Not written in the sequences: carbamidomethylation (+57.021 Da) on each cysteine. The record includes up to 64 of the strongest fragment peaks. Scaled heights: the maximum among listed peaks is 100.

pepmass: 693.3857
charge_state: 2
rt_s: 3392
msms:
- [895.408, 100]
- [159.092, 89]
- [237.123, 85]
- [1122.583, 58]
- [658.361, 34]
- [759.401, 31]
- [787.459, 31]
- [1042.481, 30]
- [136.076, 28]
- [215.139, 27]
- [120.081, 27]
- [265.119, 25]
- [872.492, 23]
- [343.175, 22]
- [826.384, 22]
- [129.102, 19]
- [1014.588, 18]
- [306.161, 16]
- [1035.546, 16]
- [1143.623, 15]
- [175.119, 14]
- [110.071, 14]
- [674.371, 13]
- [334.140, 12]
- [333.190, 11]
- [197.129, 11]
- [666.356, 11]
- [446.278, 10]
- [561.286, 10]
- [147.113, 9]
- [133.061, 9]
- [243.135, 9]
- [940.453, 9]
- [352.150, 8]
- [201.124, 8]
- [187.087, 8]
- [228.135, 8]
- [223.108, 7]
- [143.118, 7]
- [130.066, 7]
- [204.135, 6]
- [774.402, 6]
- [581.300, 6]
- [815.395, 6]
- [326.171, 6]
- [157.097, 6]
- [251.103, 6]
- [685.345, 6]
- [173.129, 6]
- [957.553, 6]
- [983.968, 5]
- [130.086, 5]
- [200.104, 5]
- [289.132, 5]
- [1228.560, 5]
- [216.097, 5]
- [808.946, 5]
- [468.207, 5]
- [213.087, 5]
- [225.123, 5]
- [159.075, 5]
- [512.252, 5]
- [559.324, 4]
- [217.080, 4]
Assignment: ELEGGILLEVEGK [high, 90%]
Mods: none
Molecular formula: C61H104N14O22
Precursor error: +8.6 ppm
Share of listed intensity explained: 18%
Bond coverage: 8 of 12
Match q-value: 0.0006
Residues the ladder does not order: E1-L2, G5-I6, E9-E11
Peak identities:
| m/z | ion |
|---|---|
| 129.102 | y1-H2O |
| 130.086 | y1-NH3 |
| 147.113 | y1 |
| 204.135 | y2 |
| 215.139 | a2 |
| 225.123 | b2-H2O |
| 243.135 | b2 |
| 468.207 | b5-H2O |
| 561.286 | y5 |
| 581.300 | b6-H2O |
| 674.371 | y6 |
| 787.459 | y7 |
| 957.553 | y9 |
| 1014.588 | y10 |
| 1143.623 | y11 |
Another precursor seems to contribute: TYSYLTPDLWK (2+), giving b2 265.119, y2 333.190, b3 352.150, y3 446.278, y5 658.361, y6 759.401, y7 872.492, y8 1035.546, y9 1122.583

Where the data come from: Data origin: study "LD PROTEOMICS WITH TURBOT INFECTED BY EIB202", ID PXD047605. Species of origin: Scophthalmus maximus. Conditions of this sample: material: liver lipid droplets; time: 48 hours post-injection; treatment: PBS injection (control). The digesting enzyme was trypsin. MS/MS on Q Exactive HF, fragmentation by HCD.